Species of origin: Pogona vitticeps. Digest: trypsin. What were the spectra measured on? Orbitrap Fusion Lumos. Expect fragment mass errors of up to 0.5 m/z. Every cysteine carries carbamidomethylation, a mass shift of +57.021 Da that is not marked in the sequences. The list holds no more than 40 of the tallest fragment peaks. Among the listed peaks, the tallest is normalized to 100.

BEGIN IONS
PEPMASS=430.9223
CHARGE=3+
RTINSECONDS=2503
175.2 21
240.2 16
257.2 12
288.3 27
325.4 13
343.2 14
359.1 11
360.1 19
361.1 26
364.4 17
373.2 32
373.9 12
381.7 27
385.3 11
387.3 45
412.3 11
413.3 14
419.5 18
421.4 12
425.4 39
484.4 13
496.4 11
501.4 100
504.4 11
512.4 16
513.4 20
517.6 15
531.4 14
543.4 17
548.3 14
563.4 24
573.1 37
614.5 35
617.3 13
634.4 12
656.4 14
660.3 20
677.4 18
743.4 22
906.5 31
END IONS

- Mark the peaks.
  {"175.2": "y1", "257.2": "b2", "288.3": "y2", "373.2": "b9^3", "385.3": "b3", "387.3": "y3", "484.4": "y4-NH3", "501.4": "y4", "531.4": "b4-NH3", "548.3": "b4", "573.1": "y9-H2O^2", "614.5": "y5", "677.4": "b5", "743.4": "y6", "906.5": "y7"}

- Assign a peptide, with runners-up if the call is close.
  #1 KQKYEINVLR: 99%

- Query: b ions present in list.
  b2, b3, b4, b5 and b9.

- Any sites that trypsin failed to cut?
  2, after K1 and K3.

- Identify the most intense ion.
  Ion y4 is the peak at m/z 501.4: the last 4 residues (NVLR), charge 1+.

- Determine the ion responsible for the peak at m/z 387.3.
  You are looking at y3 at m/z 387.3, which corresponds to the last 3 residues (VLR), charge 1+.